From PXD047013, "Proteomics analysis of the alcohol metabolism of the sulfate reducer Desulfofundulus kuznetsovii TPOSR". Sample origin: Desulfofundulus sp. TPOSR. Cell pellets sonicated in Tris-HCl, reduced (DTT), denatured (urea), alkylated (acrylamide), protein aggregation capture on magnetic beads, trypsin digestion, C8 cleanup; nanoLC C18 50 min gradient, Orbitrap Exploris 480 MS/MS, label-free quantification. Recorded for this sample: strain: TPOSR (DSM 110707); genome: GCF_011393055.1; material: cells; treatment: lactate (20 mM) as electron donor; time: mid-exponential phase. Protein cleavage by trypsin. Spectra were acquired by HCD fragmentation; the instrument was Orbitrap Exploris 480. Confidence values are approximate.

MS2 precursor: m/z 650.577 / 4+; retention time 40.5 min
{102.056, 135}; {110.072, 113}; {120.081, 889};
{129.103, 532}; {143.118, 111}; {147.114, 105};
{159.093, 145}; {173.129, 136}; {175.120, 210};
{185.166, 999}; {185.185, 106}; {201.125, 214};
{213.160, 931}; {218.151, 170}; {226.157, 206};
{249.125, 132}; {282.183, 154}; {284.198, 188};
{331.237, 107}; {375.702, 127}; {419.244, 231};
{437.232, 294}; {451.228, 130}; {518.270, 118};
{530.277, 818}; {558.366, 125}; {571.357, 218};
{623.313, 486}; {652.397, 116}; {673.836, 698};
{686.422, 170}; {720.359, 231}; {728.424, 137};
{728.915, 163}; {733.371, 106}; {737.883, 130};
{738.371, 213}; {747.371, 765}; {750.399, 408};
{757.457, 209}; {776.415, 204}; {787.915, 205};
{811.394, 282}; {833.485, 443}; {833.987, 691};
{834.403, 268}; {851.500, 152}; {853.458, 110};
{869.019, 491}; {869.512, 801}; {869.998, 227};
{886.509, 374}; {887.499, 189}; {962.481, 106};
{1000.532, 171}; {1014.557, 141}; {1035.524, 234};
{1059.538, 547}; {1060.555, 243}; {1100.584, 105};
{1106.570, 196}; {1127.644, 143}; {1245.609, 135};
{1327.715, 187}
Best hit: WLHVVDLDGAFTGEPKNWDMIR, probability 99%
PTMs: none
Calculated mass: 2598.2689 Da
Protein match: 1-(5-phosphoribosyl)-5-[(5-phosphoribosylamino)methylideneamino] imidazole-4-carboxamide isomerase (hisA, A0A1M6IUJ5)
Fragment annotation:
- 102.056: imm E
- 110.072: imm H
- 120.081: imm F
- 159.093: imm W
- 175.120: y(1)
- 226.157: PK internal
- 249.125: FT internal
- 375.702: b(6)²⁺
- 419.244: y(3)
- 437.232: b(3)
- 518.270: b(9)²⁺
- 530.277: y(8)²⁺
- 623.313: y(10)²⁺
- 673.836: y(11)²⁺
- 720.359: y(5)
- 738.371: y(12)-H2O²⁺
- 747.371: y(12)²⁺
- 750.399: b(6)
- 811.394: y(14)²⁺
- 834.403: y(6)
- 962.481: y(7)
- 1035.524: b(9)
- 1059.538: y(8)
- 1106.570: b(10)
- 1245.609: y(10)